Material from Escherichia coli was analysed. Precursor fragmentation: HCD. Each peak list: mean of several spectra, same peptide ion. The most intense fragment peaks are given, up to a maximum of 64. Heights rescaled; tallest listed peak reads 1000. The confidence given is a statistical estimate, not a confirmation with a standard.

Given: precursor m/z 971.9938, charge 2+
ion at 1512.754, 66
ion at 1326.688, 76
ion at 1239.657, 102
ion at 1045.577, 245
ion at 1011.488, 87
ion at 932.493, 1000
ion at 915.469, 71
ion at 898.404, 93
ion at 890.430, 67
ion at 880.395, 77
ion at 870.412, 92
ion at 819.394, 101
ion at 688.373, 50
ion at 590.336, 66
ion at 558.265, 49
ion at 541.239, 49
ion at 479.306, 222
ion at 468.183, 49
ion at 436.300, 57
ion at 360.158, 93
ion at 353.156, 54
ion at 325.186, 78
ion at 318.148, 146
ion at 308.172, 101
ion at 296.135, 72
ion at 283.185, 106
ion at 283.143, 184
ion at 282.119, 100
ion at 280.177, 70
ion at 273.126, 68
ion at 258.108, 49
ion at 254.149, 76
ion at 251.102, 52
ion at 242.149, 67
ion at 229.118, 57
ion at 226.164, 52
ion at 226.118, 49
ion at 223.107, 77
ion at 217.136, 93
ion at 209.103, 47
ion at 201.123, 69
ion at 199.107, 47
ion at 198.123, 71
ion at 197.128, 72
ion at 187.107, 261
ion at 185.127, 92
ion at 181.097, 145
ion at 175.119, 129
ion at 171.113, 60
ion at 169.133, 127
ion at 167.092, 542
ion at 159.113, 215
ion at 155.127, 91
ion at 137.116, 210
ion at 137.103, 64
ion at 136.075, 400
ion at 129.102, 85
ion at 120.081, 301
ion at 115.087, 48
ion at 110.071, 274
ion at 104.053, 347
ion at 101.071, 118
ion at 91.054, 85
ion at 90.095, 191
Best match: SVMIDASH[+57.0215]LPFAQNISR
Probability correct: 0.99
Backbone bonds with an ion: 8 of 16
Residues whose order the peaks leave open: S1-V2, D5-S7, P10-F11, A12-S16
Fragment matches:
  175.12 y1+
  688.37 y6+
  932.49 y8+
  1045.58 y9+
  1239.66 y10+
  1512.75 y13+
  187.11 b2+
  318.15 b3+
  898.40 b8+
  1011.49 b9+
  915.47 y8-NH3+
  880.40 b8-H2O+
  159.11 a2+
  870.41 a8+
  201.12 IS internal
  229.12 ID internal
  280.18 H[+57.0215]L-CO internal
  282.12 SH[+57.0215] internal
  308.17 H[+57.0215]L internal
  353.16 ASH[+57.0215] internal
  360.16 MID internal
  468.18 DASH[+57.0215] internal
  558.27 PFAQN internal
  101.07 immonium Q
  104.05 immonium M
  110.07 immonium H
  120.08 immonium F